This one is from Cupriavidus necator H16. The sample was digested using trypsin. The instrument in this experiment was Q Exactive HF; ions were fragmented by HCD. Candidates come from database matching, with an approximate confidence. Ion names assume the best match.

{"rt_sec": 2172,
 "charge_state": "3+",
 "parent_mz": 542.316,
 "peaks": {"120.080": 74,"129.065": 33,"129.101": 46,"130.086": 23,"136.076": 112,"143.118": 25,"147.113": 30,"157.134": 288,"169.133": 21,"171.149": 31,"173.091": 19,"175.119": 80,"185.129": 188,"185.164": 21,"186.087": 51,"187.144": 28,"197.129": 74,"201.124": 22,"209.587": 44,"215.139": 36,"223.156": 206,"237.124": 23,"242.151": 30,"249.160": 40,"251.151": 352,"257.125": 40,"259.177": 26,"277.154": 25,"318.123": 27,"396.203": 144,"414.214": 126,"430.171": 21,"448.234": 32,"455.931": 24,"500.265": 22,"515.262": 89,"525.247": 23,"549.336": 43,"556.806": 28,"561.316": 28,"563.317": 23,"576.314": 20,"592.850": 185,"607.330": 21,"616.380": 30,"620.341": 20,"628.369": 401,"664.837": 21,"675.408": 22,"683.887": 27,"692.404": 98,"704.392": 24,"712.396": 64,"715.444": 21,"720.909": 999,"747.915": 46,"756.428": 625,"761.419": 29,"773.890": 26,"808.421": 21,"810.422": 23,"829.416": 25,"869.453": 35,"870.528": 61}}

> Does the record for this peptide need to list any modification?
Yes. What should be reported: carbamidomethylation on C14.

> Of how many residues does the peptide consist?
15 residues in total.

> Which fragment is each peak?
* 175.119 = y1
* 448.234 = y3
* 561.316 = y4
* 870.528 = y7
* 549.336 = y9++
* 592.850 = y10++
* 628.369 = y11++
* 692.404 = y12++
* 720.909 = y13++
* 756.428 = y14++
* 185.129 = b2
* 242.151 = b3
* 318.123 = y2-NH3
* 683.887 = y12-NH3++
* 712.396 = y13-NH3++
* 747.915 = y14-NH3++
* 157.134 = a2
* 129.065 = int. AG
* 169.133 = int. PV-CO
* 186.087 = int. GQ
* 197.129 = int. PV
* 257.125 = int. AGQ

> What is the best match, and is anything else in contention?
LAGQASARPVLLIC(cam)R
Confidence in the match: 99%
Close rivals: n/a

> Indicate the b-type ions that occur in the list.
b2 and b3.

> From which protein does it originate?
Rhodanese-related sulfurtransferase (pspE1, Q0KFC0), residues 105 to 119; number of other genes with the same peptide: 1.